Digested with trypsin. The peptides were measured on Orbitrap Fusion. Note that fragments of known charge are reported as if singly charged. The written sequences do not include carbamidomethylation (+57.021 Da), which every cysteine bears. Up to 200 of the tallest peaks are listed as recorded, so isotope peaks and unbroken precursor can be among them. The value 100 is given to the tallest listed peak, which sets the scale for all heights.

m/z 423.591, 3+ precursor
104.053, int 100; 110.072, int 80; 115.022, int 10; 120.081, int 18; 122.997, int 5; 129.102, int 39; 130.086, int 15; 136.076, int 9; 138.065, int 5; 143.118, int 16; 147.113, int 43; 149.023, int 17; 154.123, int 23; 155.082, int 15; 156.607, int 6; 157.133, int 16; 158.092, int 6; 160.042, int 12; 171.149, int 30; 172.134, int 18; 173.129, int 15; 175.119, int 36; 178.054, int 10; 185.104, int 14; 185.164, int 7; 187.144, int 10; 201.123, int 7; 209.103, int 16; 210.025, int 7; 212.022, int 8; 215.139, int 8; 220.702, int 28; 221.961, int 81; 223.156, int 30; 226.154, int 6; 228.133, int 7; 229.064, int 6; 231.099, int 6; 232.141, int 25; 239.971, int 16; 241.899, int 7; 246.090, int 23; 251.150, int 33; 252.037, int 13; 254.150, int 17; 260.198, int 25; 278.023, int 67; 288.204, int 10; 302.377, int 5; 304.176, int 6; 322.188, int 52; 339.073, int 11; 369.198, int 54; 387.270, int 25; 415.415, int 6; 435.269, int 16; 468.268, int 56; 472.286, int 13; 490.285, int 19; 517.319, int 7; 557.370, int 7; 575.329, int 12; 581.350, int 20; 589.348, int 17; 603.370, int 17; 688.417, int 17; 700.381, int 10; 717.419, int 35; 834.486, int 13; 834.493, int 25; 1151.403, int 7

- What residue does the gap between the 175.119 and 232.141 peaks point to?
  The separation is 57.022, consistent with glycine (G) at residue mass 57.021.

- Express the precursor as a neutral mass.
  It comes to 1267.751 Da, via (m/z − 1.00728) × 3.

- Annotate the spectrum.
  175.12 [y1], 232.14 [y2], 369.20 [y3], 185.10 [y3^2], 468.27 [y4], 581.35 [y5], 834.49 [y8], 322.19 [b3], 435.27 [b4], 589.35 [b6], 688.42 [b7], 158.09 [y1-NH3], 304.18 [b3-H2O], 157.13 [a2], 254.15 [int(PGV)], 110.07 [immonium H]

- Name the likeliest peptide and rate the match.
  IAHLPGVIVHGR - very high, 99%

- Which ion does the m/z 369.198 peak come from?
  m/z 369.198, ion y3, the last 3 residues (HGR), charge 1+.

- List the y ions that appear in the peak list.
  y1, y2, y3, y4, y5 and y8.